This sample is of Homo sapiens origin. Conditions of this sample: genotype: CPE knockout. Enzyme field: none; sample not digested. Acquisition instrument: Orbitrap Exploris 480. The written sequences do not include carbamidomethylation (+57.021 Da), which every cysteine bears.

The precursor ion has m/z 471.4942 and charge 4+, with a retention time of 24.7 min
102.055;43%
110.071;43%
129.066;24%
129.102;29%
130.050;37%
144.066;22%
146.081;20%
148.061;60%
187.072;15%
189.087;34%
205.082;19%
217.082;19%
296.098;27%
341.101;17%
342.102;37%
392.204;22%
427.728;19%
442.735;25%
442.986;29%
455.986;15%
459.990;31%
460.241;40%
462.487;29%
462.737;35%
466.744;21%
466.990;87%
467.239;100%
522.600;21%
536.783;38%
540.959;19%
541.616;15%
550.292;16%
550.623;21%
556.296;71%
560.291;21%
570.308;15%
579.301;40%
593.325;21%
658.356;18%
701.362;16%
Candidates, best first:
1) DTHKSEIAHRFKDLGE, 90%
Mods: none
Formula: C81H127N25O27
Mass error: +7.6 ppm
Backbone bonds with an ion: 8 of 15
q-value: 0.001
Protein match: Albumin (ALB, P02769)
Position in protein: 25-40
Neutral mass: 1881.948 Da
Residues the ladder does not order: H3-K4, S5-E6, A8-D13
Peak annotations:
467.239 prec-NH3(4+)
466.990 prec-H2O(4+)
556.296 y14(3+)
148.061 y1
102.055 E immonium
110.071 H immonium
579.301 b15(3+)
536.783 y9(2+)
130.050 y1-H2O
189.087 a2
442.986 y15(4+) M+1
442.735 y15(4+)
560.291 b14(3+)
593.325 y10(2+)
522.600 b13(3+)
205.082 y2
217.082 b2
701.362 y12(2+)
187.072 y2-H2O